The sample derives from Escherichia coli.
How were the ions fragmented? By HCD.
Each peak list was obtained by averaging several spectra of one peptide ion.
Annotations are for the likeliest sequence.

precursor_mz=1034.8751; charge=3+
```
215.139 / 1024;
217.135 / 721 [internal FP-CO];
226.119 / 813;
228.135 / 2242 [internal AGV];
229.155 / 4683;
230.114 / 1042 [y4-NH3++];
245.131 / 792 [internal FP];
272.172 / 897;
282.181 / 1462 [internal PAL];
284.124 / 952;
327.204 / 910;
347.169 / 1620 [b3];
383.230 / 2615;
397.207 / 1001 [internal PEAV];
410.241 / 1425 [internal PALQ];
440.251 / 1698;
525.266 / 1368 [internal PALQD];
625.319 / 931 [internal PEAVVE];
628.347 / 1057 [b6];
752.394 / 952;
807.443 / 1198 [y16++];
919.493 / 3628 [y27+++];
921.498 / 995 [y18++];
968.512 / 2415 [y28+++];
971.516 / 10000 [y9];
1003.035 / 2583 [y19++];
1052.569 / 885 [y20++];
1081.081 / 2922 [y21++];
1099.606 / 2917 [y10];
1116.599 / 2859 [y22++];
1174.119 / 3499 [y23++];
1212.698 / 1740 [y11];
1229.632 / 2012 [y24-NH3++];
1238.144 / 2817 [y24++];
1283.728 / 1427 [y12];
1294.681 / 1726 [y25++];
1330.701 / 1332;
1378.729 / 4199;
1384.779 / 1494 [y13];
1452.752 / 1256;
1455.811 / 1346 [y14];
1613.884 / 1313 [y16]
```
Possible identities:
1) AQFPALQDAGVYLDSAATALKPEAVVEATR 99%
PTMs: none
Elemental formula: C138H220N36O45
Monoisotopic mass: 3101.6033 Da
Residues whose order the peaks leave open: A1-Q2, P4-A5, L13-D14, S15-A16, P22-R30